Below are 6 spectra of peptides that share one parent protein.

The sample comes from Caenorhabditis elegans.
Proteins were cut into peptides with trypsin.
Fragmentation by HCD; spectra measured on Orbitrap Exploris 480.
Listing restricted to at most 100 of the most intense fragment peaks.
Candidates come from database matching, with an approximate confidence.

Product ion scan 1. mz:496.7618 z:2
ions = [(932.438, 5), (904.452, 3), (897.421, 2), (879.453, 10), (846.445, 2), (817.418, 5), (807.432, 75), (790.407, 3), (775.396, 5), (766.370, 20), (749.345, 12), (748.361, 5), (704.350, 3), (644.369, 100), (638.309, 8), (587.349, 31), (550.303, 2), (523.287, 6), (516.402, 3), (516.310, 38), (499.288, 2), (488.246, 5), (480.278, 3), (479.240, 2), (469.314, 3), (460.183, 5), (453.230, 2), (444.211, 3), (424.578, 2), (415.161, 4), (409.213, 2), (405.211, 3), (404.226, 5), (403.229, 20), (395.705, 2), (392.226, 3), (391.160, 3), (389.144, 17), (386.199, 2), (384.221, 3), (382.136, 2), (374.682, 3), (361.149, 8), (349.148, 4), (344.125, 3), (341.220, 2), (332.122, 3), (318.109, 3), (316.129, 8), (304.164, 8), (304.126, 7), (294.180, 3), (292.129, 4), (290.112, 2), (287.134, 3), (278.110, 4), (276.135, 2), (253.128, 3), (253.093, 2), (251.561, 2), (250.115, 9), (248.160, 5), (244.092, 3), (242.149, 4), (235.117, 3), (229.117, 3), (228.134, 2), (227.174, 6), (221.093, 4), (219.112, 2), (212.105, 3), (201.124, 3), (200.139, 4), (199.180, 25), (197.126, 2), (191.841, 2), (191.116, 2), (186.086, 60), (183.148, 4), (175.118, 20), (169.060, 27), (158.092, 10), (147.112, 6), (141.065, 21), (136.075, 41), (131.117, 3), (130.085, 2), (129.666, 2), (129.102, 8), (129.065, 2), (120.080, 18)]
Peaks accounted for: 129.07 [int. GA], 136.08 [Imm-Y], 158.09 [a2], 169.06 [b2-NH3], 175.12 [y1], 186.09 [b2], 201.12 [int. VE-CO], 221.09 [int. YG], 229.12 [int. VE], 242.15 [int. GAL], 250.12 [int. NY-CO], 278.11 [int. NY], 287.13 [y2-NH3], 292.13 [int. YGA], 294.18 [y5++], 304.16 [y2], 332.12 [b3-NH3], 349.15 [b3], 386.20 [y3-NH3], 389.14 [b4-NH3], 395.71 [y7-NH3++], 403.23 [y3], 404.23 [y7++], 405.21 [int. YGAL], 460.18 [b5-NH3], 488.25 [parent-NH3++], 499.29 [y4-NH3], 516.31 [y4], 587.35 [y5], 644.37 [y6], 790.41 [y7-NH3], 807.43 [y7], 904.45 [y8-NH3]
Matches: {"ANYGALVER": "99%"}

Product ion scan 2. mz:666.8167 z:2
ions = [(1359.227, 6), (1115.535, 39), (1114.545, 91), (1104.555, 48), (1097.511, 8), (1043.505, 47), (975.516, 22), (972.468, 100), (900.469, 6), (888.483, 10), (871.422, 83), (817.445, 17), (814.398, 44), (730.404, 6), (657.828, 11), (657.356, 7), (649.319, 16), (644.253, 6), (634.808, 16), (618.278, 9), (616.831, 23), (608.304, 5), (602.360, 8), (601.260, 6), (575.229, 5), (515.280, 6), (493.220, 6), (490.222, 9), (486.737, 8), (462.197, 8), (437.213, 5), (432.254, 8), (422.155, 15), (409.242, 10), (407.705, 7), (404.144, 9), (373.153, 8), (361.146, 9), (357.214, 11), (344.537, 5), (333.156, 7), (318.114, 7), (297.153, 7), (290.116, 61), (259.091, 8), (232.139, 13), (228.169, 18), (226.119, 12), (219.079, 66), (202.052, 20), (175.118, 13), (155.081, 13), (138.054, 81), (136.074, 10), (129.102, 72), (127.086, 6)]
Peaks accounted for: 155.08 [b2-CH4SO], 175.12 [y1], 219.08 [b2], 226.12 [b3-CH4SO], 232.14 [y2], 259.09 [int. EE], 290.12 [b3], 297.15 [b4-CH4SO], 407.71 [y7++], 462.20 [b5], 486.74 [y9++], 490.22 [y4], 601.26 [y5-NH3], 618.28 [y5], 634.81 [parent-CH4SO++], 814.40 [y7], 871.42 [y8], 972.47 [y9], 1043.51 [y10], 1097.51 [y11-NH3], 1114.55 [y11]
Matches: {"AM[Oxidation]AATGPVQEEGR": "99%"}

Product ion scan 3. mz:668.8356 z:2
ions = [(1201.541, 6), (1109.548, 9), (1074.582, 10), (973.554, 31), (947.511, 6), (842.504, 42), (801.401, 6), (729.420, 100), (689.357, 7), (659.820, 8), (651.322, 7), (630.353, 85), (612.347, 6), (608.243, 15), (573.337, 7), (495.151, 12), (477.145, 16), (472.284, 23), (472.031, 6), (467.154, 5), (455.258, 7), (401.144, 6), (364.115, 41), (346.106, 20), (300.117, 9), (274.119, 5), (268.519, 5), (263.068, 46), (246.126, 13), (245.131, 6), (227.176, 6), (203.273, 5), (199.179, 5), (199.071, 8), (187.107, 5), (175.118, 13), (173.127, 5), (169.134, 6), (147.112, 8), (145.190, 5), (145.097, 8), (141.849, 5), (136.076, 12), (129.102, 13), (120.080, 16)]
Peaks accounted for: 175.12 [y1], 199.07 [b2-CH4SO], 245.13 [int. MI], 263.07 [b2], 300.12 [b3-CH4SO], 346.11 [b3-H2O], 364.12 [b3], 455.26 [y4-NH3], 472.28 [y4], 477.15 [b4-H2O], 495.15 [b4], 573.34 [y5], 608.24 [b5], 612.35 [y6-H2O], 630.35 [y6], 659.82 [parent-H2O++], 729.42 [y7], 842.50 [y8], 973.55 [y9], 1074.58 [y10]
Matches: {"M[Oxidation]DTMIVGTPLSR": "99%"}

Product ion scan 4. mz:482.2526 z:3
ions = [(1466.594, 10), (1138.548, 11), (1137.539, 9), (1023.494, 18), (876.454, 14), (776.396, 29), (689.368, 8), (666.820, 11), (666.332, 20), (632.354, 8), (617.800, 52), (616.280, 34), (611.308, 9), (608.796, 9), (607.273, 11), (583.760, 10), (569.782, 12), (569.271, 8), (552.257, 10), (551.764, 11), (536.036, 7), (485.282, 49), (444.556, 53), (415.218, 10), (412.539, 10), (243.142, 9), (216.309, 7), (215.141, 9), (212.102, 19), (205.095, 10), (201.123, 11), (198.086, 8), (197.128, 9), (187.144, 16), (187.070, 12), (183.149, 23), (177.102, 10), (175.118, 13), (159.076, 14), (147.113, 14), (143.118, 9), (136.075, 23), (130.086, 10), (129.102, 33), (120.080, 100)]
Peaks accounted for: 120.08 [Imm-F], 129.10 [y1-H2O], 130.09 [y1-NH3], 147.11 [y1], 183.15 [a2], 444.56 [y11+++], 569.27 [y9++], 608.80 [y10-H2O++], 617.80 [y10++], 632.35 [y5], 666.33 [y11++], 876.45 [y7], 1023.49 [y8], 1137.54 [y9], 1138.55 [y9 isotope]
Matches: {"LPPNFDELRESK": "99%"}

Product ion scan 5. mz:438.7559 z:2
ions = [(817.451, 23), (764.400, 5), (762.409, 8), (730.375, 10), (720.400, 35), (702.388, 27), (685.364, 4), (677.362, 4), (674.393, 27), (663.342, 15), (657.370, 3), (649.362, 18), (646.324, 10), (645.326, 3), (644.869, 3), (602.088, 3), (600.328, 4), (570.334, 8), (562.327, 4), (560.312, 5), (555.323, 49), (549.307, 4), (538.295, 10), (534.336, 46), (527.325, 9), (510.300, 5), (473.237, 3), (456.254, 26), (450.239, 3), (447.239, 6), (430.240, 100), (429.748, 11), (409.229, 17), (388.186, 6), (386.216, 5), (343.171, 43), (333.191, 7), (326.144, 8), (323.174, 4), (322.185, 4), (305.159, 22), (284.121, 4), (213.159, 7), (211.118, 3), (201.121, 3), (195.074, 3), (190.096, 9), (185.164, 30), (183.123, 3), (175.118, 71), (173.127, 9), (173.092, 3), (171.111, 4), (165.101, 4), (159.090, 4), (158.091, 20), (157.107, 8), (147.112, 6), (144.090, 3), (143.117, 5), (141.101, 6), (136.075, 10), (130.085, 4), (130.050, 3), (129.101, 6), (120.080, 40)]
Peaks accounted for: 120.08 [Imm-F], 157.11 [y1-H2O], 158.09 [y1-NH3], 175.12 [y1], 185.16 [int. LV-CO], 211.12 [b2-NH3], 213.16 [int. LV], 305.16 [y2-NH3], 322.19 [y2], 326.14 [b3-NH3], 343.17 [b3], 429.75 [parent-H2O++], 430.24 [parent-NH3++], 456.25 [b4], 527.33 [a5], 534.34 [y4], 538.30 [b5-NH3], 555.32 [b5], 649.36 [y5], 674.39 [a6], 685.36 [b6-NH3], 702.39 [b6], 720.40 [y6]
Matches: {"RADLVFR": "99%"}

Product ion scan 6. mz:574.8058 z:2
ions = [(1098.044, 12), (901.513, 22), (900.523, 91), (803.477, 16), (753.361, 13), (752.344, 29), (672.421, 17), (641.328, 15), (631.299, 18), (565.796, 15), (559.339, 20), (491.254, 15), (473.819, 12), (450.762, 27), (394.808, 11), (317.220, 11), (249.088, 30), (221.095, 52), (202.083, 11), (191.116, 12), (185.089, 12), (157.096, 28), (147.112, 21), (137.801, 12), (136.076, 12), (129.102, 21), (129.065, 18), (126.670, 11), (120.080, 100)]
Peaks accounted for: 129.10 [y1-H2O], 147.11 [y1], 185.09 [b2-CH4SO], 221.10 [a2], 249.09 [b2], 450.76 [y8++], 559.34 [y5], 565.80 [parent-H2O++], 641.33 [int. PMLLDA], 672.42 [y6], 803.48 [y7], 900.52 [y8]
Matches: {"M[Oxidation]TPMLLDALK": "99%"}

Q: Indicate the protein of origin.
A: Zygote defective protein 9 (zyg-9, G5EEM5).

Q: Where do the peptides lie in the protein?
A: LPPNFDELRESK (16-27), ANYGALVER (339-347), MTPMLLDALK (769-778), RADLVFR (1023-1029), AMAATGPVQEEGR (1345-1357), MDTMIVGTPLSR (1366-1377).

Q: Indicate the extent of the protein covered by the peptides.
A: 63 of its 1415 residues (4%).